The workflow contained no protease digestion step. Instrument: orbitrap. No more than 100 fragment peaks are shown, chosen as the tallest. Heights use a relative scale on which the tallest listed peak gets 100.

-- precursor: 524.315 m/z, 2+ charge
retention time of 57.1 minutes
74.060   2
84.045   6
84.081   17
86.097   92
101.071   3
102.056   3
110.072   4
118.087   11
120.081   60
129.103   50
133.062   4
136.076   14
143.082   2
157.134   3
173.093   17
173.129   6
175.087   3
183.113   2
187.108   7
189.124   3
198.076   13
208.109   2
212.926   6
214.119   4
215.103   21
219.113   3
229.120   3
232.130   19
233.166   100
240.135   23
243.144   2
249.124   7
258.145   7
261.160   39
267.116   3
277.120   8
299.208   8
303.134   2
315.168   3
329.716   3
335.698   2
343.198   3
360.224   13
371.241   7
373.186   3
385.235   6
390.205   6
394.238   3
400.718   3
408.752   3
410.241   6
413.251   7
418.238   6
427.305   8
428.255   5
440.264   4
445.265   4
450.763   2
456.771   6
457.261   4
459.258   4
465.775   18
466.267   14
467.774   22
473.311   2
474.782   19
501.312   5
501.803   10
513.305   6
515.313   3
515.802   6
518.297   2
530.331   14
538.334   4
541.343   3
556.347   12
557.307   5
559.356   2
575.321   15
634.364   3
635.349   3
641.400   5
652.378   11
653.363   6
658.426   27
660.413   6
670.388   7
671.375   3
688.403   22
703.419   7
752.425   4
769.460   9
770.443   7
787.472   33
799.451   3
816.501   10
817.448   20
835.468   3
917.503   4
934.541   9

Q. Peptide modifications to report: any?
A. No, none.

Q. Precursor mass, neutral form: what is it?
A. Subtract 1.00728 from the m/z and multiply the result by 2: 1046.615 Da.

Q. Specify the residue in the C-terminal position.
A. V, valine.

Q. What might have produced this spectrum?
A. LFEKGLKNV
Assignment confidence: very strong

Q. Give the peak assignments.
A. immonium E-H2O (84.045), immonium K-NH3 (84.081), immonium L/I (86.097), immonium E (102.056), y(1) (118.087), immonium F (120.081), y(2)-H2O (214.119), y(2)-NH3 (215.103), y(2) (232.130), a(2) (233.166), int(EK-H2O) (240.135), int(KN) (243.144), int(FE-CO) (249.124), int(EK) (258.145), b(2) (261.160), int(FE) (277.120), int(KGL) (299.208), int(EKG) (315.168), y(6)(2+) (329.716), b(6)-H2O(2+) (335.698), y(3)-NH3 (343.198), y(3) (360.224), y(7)-H2O(2+) (385.235), b(3) (390.205), y(7)(2+) (394.238), b(7)(2+) (408.752), int(GLKN) (413.251), int(KGLK) (427.305), int(EKGL) (428.255), b(8)-H2O(2+) (456.771), b(8)-NH3(2+) (457.261), y(8)-NH3(2+) (459.258), b(8)(2+) (465.775), y(8)(2+) (467.774), y(4) (473.311), y(5)-NH3 (513.305), prec-H2O(2+) (515.313), prec-NH3(2+) (515.802), b(4) (518.297), y(5) (530.331), b(5)-H2O (557.307), b(5) (575.321), y(6)-NH3 (641.400), y(6) (658.426), a(6) (660.413), b(6)-H2O (670.388), b(6)-NH3 (671.375), b(6) (688.403), y(7)-H2O (769.460), y(7)-NH3 (770.443), y(7) (787.472), b(7) (816.501), y(8)-NH3 (917.503), y(8) (934.541)

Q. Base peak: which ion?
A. m/z 233.166 is identified as a(2), representing the first 2 residues (LF), charge 1+, minus CO.

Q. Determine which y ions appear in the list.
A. y1, y2, y3, y4, y5, y6, y7 and y8.